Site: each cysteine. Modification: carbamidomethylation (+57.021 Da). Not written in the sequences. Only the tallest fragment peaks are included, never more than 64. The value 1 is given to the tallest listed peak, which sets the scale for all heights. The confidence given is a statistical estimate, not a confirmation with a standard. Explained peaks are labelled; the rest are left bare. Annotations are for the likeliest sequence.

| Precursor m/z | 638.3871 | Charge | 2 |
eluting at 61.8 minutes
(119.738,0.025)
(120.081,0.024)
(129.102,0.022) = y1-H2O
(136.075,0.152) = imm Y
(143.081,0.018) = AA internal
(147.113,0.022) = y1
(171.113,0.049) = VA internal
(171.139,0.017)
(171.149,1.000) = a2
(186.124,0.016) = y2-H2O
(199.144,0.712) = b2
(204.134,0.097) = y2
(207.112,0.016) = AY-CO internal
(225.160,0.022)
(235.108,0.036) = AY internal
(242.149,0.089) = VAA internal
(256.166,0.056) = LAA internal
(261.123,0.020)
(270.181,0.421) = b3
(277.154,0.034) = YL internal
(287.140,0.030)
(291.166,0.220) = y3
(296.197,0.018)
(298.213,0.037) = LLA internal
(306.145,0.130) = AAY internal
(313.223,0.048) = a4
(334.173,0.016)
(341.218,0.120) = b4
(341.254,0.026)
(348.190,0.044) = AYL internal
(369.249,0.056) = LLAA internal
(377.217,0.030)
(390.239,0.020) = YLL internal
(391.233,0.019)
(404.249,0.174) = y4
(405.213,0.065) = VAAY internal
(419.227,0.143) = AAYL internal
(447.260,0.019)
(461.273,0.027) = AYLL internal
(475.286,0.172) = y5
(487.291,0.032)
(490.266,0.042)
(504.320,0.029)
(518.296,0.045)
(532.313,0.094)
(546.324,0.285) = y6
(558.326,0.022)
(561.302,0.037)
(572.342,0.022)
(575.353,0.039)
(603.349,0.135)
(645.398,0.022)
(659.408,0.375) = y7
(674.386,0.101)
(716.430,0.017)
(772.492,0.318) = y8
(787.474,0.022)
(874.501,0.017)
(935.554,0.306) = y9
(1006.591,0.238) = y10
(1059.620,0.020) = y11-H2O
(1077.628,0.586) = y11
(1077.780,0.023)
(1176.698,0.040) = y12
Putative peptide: VVAAYLLAALSGK (99%)
Molecular formula: C60H102N14O16
Precursor mass error: -0.1 ppm
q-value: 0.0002
Precursor neutral mass: 1274.760 Da
Residues whose order the peaks leave open: none

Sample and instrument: Sample conditions: organism: Brassica napus; material: rapeseed protein isolate; extract: alkaline extraction, acid precipitation, soluble at pH 7.2, ultrafiltration 3 kDa. Cleavage enzyme: trypsin. Data were collected with HCD fragmentation on Orbitrap Exploris 480.